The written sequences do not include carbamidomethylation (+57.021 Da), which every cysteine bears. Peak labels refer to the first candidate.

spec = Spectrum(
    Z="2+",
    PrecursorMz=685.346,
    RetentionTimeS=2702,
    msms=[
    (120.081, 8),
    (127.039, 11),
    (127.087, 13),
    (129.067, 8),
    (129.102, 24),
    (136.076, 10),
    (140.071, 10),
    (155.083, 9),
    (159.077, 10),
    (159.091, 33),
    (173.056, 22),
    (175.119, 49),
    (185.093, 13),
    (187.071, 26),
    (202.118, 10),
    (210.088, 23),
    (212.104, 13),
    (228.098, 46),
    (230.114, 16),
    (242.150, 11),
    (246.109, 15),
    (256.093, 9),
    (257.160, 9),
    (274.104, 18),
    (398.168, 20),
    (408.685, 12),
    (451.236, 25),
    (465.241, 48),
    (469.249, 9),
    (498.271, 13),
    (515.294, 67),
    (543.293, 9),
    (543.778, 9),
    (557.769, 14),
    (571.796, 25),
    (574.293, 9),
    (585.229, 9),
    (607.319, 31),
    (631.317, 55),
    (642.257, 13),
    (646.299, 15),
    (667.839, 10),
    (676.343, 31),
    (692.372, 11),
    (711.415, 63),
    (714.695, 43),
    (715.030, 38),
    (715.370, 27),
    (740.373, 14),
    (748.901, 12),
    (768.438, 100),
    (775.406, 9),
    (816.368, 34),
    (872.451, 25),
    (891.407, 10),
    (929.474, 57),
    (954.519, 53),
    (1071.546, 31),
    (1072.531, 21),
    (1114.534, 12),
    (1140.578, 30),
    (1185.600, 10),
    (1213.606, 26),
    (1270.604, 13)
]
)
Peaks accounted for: 159.09 -> imm(W) | 175.12 -> y1 | 202.12 -> a2 | 212.10 -> b2-H2O | 230.11 -> b2 | 398.17 -> b4-H2O | 469.25 -> y9-NH3²⁺ | 498.27 -> y5-NH3 | 515.29 -> y5 | 585.23 -> b5-NH3 | 642.26 -> b6-NH3 | 676.34 -> prec-H2O²⁺ | 711.42 -> y7 | 768.44 -> y8 | 954.52 -> y9 | 1140.58 -> y11
Assignment: QTGEWGPVPATAR
How sure: 99%
Other contenders: none close
Modifications: none
Theoretical neutral mass: 1368.6786 Da
Share of listed intensity explained: 36%
Bond coverage: 6 of 12
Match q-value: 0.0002
Observed mass: 1368.677 Da

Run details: The digestion used trypsin. The data come from Q Exactive HF.